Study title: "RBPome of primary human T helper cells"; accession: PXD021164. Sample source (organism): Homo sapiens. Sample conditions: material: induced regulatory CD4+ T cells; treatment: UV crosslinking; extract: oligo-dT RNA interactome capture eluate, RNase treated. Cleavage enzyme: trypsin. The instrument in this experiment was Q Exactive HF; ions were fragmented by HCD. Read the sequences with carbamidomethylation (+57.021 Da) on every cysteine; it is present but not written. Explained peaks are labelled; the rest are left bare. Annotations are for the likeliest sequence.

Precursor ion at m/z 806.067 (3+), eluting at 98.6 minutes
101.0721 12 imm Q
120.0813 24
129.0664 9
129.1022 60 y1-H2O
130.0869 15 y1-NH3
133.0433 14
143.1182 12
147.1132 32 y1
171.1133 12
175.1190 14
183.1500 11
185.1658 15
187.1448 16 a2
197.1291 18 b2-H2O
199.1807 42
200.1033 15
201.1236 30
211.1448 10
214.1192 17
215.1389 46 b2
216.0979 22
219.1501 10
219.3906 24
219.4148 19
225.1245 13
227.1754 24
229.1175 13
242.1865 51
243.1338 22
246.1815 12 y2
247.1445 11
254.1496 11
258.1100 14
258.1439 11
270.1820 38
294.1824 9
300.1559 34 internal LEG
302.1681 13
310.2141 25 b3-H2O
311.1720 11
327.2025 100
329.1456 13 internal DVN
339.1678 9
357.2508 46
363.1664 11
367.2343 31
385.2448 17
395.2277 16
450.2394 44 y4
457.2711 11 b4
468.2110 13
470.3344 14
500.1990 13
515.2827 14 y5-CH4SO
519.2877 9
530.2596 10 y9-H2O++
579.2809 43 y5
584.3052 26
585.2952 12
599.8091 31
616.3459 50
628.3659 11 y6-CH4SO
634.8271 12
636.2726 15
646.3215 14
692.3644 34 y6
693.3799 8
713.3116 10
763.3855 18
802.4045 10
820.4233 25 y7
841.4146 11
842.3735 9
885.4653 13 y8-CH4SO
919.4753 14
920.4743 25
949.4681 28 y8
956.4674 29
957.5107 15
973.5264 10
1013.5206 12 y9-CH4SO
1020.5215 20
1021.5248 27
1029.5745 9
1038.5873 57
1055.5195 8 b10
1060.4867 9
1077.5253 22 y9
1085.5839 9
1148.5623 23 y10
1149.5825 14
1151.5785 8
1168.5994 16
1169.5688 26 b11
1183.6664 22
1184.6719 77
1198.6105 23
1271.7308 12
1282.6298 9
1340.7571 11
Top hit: ITLEGPTEDVNVAQEQIEGM(ox)VK
Confidence: 99%
Calculated monoisotopic mass: 2415.1839 Da | Share of listed intensity explained: 29% | Bond coverage: 13 of 21 | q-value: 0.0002
Likely co-fragmented peptide: ILTNFTGVM(ox)PPQFK (2+, m/z 804.93): 227.1754 b2, 294.1824 y2, 616.3459 y5, 763.3855 y6, 919.4753 y8, 1020.5215 y9